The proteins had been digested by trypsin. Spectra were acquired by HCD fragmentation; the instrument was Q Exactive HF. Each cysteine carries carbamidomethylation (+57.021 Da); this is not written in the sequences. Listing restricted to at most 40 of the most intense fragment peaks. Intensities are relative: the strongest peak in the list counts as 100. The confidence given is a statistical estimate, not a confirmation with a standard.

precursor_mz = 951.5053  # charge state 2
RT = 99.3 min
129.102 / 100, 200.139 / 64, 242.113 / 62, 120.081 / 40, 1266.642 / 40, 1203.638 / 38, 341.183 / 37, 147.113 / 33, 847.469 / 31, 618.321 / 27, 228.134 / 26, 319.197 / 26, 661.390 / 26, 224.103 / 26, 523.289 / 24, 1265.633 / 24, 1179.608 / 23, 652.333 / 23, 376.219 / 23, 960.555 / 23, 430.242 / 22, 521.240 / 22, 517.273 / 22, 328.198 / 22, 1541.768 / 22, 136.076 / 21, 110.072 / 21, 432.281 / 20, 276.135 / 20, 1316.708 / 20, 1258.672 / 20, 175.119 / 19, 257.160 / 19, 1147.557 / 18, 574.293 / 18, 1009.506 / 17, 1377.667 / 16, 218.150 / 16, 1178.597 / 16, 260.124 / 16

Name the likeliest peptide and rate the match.
  AKQEEINELWTQLTAK: near certain, 99%

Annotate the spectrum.
y1-18 = 129.102 | b2 = 200.139 | y10 = 1203.638 | y1 = 147.113 | y7 = 847.469 | y3 = 319.197 | y6 = 661.390 | y8 = 960.555 | b3 = 328.198 | y4 = 432.281 | y2 = 218.150
Probable second peptide in the scan: ASTVFQSGIENIEFTQK/2 at m/z 949.98, with b3 = 260.124 | y3 = 376.219 | y4 = 523.289 | y5 = 652.333 | y10 = 1178.597 | y11 = 1265.633